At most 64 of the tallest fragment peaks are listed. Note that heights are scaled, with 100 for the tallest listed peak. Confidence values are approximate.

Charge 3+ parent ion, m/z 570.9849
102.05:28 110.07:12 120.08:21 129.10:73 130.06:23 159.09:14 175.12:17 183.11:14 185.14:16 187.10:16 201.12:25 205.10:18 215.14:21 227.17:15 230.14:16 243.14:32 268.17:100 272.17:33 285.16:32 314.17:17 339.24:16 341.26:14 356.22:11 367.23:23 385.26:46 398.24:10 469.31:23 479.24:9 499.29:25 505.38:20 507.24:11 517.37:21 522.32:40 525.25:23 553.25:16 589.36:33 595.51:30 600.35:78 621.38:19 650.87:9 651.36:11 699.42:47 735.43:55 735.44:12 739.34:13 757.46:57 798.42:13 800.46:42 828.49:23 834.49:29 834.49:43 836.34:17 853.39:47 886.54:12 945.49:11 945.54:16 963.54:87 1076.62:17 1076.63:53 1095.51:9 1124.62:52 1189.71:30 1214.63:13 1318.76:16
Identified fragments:
* 175.12 = y(1) +R
* 385.26 = y(3) +PL
* 600.35 = y(5) +TN
* 699.42 = y(6) +V
* 800.46 = y(7) +T
* 1214.63 = y(11)
* 285.16 = b(3) +GVQ
* 398.24 = b(4) +I
* 129.10 = a(2)
Top hit: GVQIVADDLTVTNPLR (prob. 99%)
PTMs: none | Chemical formula: C74H127N21O25 | Precursor error: +1.0 ppm | Observed mass: 1709.933 Da | Stretches of unproven order: G1-Q3, A6-L9, T12-N13, P14-L15

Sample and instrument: Protease used: trypsin.